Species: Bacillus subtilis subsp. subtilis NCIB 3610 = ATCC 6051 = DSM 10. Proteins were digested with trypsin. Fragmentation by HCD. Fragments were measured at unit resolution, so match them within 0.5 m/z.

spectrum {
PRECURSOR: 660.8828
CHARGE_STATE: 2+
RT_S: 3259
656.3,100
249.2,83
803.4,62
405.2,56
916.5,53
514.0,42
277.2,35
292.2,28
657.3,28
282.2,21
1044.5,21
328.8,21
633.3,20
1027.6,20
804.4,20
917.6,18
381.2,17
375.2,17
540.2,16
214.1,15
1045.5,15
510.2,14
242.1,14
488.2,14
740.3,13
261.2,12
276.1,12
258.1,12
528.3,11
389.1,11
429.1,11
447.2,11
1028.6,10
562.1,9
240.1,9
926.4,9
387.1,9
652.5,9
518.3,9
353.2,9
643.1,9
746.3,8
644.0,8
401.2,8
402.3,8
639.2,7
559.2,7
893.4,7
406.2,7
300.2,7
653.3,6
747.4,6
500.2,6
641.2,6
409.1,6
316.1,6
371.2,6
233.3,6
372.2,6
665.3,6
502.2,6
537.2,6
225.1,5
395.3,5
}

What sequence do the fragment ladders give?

Precursor at m/z 660.8828 and 2+, hence neutral mass 1319.751 Da.

y ions, from the C-terminus, starting at water plus a proton (19.018):
y2 276.1: +257.1 = a mass that would fit A + W, or C(+57.02) + P, or E + K/Q, or R + T
y3 375.2: +99.1 = V
y4 488.2: +113.0 = L/I
y5 559.2: +71.0 = A
y6 656.3: +97.1 = P
y7 803.4: +147.1 = F
y8 916.5: +113.1 = L/I
y9 1044.5: +128.0 = K/Q
Interval from the last y ion to the full peptide (MH+): 276.3 = a mass that would fit E + F, or E + M(+15.99), or L/I + Y

The b series goes from the N-terminus, and its starting value is a proton (1.007):
b2 277.2: +276.2 = a mass that would fit E + F, or E + M(+15.99), or L/I + Y
b3 405.2: +128.0 = K/Q
b4 518.3: +113.1 = L/I
b5 665.3: +147.0 = F

Reading, N- to C-terminus: <gap 276.2>(K/Q)LFPALV<gap 257.1> (unresolved stretches are given as masses). L is written for L/I.

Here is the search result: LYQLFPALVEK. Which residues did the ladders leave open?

276.2 Da is LY, whose residues add up to 276.147.
257.1 Da is EK, whose residues add up to 257.138.
Total: 1319.749 Da calculated, 1319.751 Da from the precursor.

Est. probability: 99%
Assignments: 276.1 y_2 | 375.2 y_3 | 488.2 y_4 | 559.2 y_5 | 656.3 y_6 | 328.8 y_6(2+) | 803.4 y_7 | 916.5 y_8 | 1044.5 y_9 | 277.2 b_2 | 405.2 b_3 | 518.3 b_4 | 665.3 b_5 | 258.1 y_2-18 | 639.2 y_6-17 | 387.1 b_3-18 | 500.2 b_4-18 | 249.2 a_2 | 1027.6 b_9-18 or y_9-17 | 406.2 b_3 13C | 657.3 y_6 13C | 804.4 y_7 13C | 917.6 y_8 13C